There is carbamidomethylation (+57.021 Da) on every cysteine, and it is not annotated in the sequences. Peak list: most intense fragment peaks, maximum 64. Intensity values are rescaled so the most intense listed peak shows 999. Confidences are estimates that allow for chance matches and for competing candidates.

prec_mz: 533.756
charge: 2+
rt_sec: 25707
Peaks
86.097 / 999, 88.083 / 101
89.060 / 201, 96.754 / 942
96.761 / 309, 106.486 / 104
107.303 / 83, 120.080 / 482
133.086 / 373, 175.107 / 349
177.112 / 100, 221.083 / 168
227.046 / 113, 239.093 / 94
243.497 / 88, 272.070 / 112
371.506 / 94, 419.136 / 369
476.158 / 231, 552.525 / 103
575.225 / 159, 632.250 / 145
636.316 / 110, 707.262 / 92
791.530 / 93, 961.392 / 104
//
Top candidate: CQ[Ammonia-loss]FGVGFIVG
Match confidence: likely
Neutral mass: 1065.497 Da
Ion assignments:
mz,ion
175.107,y2
272.070,b2
419.136,b3
476.158,b4
575.225,b5
632.250,b6
86.097,immonium L/I
120.080,immonium F

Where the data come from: Sample species: Trichoplax sp. H2. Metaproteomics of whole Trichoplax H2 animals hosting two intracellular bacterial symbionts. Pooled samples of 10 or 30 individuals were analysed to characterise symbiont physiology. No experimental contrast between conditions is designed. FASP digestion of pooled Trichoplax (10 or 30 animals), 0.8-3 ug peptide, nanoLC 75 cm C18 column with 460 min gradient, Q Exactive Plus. Recorded for this sample: material: whole animals. Proteins were subjected to digestion with trypsin. For these spectra the fragmentation method was HCD.